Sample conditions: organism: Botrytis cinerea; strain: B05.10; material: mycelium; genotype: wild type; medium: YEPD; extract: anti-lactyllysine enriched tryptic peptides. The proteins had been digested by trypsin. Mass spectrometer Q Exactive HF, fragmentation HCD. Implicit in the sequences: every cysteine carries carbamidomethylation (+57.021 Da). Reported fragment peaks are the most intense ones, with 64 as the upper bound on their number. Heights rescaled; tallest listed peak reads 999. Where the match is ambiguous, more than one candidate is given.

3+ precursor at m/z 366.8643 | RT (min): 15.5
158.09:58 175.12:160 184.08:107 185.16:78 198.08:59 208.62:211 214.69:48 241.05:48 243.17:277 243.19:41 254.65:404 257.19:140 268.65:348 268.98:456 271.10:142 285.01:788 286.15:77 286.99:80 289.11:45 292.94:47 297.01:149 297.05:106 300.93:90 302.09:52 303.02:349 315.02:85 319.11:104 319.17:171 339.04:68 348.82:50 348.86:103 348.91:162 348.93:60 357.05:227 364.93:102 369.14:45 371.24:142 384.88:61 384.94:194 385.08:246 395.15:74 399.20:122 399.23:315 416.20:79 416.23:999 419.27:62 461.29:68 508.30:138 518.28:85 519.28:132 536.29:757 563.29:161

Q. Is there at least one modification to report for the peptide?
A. The answer is no.

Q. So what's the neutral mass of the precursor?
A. The calculation (m/z − 1.00728) × 3 returns 1097.571 Da.

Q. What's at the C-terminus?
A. R (arginine).

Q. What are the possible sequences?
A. REIHFPSGR 98%

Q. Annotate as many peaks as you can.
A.
* 158.09 = y1-NH3
* 175.12 = y1
* 208.62 = y4(2+)
* 268.65 = b4(2+)
* 286.15 = b2
* 319.17 = y3
* 371.24 = a3
* 399.20 = y4-NH3
* 399.23 = b3
* 416.23 = y4
* 508.30 = a4
* 536.29 = b4
* 563.29 = y5